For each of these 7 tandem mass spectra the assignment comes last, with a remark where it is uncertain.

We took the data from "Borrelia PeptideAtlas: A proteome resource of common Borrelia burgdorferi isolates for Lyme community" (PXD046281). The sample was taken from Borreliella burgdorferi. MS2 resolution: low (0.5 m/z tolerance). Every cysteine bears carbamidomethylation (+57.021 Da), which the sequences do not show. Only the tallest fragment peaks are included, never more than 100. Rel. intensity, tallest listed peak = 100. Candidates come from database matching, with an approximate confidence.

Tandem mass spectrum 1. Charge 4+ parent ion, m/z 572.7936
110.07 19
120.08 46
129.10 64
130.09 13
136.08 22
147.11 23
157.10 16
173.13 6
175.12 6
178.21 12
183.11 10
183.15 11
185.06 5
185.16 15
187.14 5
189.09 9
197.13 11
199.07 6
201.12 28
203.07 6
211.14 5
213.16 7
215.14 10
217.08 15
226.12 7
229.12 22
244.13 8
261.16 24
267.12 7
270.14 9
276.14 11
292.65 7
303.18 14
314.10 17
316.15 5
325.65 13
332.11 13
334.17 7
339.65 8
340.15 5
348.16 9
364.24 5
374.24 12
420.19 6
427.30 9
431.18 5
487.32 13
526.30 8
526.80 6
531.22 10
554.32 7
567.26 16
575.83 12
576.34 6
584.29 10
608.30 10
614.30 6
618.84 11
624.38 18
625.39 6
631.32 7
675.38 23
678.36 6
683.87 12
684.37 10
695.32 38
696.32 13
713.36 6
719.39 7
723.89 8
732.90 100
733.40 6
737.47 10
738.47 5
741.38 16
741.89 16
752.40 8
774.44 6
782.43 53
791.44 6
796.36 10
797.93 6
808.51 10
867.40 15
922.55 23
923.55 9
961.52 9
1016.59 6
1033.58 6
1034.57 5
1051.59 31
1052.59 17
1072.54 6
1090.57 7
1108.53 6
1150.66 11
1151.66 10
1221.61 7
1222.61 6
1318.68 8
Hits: unassigned
Precursor neutral mass: 2287.145 Da

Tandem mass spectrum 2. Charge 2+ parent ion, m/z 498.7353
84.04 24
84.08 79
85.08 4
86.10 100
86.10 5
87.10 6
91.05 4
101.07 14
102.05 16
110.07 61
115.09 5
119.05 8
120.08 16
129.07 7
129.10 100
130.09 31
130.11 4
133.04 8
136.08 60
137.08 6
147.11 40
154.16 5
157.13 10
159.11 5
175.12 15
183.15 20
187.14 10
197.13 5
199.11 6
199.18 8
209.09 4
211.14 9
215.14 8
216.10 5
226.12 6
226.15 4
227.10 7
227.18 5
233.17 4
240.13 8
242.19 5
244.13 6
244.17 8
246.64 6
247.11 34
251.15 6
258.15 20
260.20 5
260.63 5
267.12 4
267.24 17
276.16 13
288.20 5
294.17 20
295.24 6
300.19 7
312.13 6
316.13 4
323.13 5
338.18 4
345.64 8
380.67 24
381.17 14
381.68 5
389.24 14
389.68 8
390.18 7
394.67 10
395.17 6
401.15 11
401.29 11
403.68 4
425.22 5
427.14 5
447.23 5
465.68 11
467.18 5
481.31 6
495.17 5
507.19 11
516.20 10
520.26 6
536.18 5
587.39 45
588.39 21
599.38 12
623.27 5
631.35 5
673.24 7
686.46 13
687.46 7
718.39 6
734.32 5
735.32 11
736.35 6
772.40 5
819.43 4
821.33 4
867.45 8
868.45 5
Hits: no confident match
Precursor neutral mass: 995.456 Da

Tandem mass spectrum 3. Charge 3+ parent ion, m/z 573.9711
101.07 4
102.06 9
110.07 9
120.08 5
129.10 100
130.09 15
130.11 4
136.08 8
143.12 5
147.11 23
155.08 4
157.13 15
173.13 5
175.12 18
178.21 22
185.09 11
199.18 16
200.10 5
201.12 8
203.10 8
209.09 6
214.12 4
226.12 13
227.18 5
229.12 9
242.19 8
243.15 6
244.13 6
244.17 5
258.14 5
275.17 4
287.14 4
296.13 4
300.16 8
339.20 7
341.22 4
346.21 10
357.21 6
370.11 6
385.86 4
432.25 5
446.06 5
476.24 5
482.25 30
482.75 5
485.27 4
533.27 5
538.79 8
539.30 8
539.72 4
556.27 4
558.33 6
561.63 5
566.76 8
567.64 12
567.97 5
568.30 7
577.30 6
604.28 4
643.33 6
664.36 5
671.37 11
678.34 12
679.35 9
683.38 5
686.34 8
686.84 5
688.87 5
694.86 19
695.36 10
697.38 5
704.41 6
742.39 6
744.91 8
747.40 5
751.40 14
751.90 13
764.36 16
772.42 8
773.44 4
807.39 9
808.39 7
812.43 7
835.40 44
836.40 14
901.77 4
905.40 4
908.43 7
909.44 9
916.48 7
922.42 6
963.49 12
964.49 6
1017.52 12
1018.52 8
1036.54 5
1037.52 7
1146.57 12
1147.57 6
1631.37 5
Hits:
1. KAYLPN[Deamidated]QN[Deamidated]TNKISAR (0.45)
2. KAYLPNQN[Deamidated]TN[Deamidated]KISAR (0.35)
3. KAYLPN[Deamidated]Q[Deamidated]NTNKISAR (0.05)
4. KAYLPNQ[Deamidated]N[Deamidated]TNKISAR (0.05)
Too few site-determining ions to place the modification firmly.
Precursor neutral mass: 1718.891 Da
Peaks accounted for for the first candidate: 136.08 (Imm-Y); 157.13 (y(1)-H2O); 175.12 (y(1)); 229.12 (y(2)-NH3); 346.21 (b(3)-NH3); 476.24 (b(4)); 671.37 (b(6)-NH3 or y(6)-NH3); 694.86 (b(12)^2+); 751.90 (y(13)-H2O^2+); 764.36 (b(14)-H2O^2+); 772.42 (y(7)-NH3); 1146.57 (b(10))

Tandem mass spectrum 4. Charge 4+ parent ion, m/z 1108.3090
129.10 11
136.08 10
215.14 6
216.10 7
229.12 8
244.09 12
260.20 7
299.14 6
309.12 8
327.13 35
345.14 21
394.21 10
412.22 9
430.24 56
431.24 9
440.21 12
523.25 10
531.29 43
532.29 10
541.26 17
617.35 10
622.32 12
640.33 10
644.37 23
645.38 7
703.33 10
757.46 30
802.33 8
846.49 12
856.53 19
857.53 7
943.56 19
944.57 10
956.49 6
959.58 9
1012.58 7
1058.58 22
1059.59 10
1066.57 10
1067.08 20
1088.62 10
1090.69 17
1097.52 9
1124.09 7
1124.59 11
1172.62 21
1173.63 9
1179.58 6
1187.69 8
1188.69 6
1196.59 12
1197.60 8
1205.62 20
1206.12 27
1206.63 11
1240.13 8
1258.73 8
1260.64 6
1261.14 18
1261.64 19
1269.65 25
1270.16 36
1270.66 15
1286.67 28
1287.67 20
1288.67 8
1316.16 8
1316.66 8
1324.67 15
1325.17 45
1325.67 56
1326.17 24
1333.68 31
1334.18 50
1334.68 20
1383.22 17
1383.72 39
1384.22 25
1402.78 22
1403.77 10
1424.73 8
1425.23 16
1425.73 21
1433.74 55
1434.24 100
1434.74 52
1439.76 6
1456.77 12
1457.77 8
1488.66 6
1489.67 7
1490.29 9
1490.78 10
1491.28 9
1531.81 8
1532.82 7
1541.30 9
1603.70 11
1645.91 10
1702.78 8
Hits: unassigned
Precursor neutral mass: 4429.207 Da

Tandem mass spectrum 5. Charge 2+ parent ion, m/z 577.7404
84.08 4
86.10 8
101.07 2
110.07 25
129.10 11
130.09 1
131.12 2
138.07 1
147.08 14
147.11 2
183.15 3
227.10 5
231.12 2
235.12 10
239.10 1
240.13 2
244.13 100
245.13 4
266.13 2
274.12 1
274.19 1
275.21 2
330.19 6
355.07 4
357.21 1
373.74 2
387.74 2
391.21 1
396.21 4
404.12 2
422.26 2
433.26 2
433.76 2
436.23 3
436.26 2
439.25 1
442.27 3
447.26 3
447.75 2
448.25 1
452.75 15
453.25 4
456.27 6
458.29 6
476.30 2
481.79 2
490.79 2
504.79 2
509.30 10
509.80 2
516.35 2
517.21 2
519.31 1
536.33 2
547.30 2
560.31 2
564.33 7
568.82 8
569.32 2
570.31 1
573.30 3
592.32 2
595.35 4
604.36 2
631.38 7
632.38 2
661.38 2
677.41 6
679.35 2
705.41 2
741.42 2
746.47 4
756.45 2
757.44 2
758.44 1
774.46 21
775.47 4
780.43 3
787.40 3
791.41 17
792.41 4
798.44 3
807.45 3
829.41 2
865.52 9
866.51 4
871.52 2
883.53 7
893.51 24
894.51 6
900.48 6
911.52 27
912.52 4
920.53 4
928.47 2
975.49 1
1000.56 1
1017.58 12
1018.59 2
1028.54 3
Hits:
1. KN[Deamidated]LYDEEN[Deamidated]Q (0.75)
2. none of these (0.25)
Precursor neutral mass: 1153.466 Da
Peaks accounted for: 86.10 (Imm-L/I); 129.10 (y(1)-H2O); 147.08 (y(1)); 227.10 (b(2)-NH3); 244.13 (b(2)); 568.82 (precursor-H2O^2+); 746.47 (b(6)-H2O); 780.43 (y(6)-H2O); 798.44 (y(6)); 865.52 (a(7)); 893.51 (b(7)); 911.52 (y(7)); 912.52 (y(7) isotope)

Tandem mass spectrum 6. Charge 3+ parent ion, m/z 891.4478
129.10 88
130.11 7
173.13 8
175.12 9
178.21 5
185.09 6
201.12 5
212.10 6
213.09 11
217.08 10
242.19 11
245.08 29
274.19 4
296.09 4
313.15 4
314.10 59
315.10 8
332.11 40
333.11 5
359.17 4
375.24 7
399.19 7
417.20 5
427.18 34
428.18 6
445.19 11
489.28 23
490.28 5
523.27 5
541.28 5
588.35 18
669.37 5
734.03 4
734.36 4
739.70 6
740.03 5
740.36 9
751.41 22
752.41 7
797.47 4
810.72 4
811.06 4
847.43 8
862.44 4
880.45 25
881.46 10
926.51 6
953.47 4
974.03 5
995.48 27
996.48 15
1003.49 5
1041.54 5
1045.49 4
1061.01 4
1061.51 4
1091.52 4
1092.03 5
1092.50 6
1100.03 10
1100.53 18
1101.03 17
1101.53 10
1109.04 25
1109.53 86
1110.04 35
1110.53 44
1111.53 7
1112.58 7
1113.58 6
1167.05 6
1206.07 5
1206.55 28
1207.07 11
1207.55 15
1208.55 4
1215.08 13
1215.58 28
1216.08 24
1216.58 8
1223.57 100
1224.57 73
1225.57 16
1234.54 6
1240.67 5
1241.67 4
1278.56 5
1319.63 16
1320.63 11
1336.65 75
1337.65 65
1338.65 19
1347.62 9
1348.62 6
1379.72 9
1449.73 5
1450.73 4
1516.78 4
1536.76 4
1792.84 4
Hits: not identified
Precursor neutral mass: 2671.322 Da

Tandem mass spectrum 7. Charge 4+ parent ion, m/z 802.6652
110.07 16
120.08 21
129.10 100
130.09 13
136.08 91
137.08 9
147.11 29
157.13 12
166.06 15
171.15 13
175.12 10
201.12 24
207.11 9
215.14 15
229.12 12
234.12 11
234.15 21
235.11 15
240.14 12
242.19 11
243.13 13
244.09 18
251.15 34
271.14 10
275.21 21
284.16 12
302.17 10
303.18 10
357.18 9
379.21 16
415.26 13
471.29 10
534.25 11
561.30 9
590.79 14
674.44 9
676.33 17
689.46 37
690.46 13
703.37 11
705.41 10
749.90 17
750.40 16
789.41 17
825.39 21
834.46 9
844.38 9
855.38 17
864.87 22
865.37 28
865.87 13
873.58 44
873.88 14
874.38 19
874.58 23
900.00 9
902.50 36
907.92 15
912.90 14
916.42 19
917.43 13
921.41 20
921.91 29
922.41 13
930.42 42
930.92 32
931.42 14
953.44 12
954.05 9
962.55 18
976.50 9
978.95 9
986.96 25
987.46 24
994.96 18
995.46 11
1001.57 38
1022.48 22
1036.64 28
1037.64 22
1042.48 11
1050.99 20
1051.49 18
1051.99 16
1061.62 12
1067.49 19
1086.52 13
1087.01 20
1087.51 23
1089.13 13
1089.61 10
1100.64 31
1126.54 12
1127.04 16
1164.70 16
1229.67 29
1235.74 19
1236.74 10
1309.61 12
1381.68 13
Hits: not identified
Precursor neutral mass: 3206.632 Da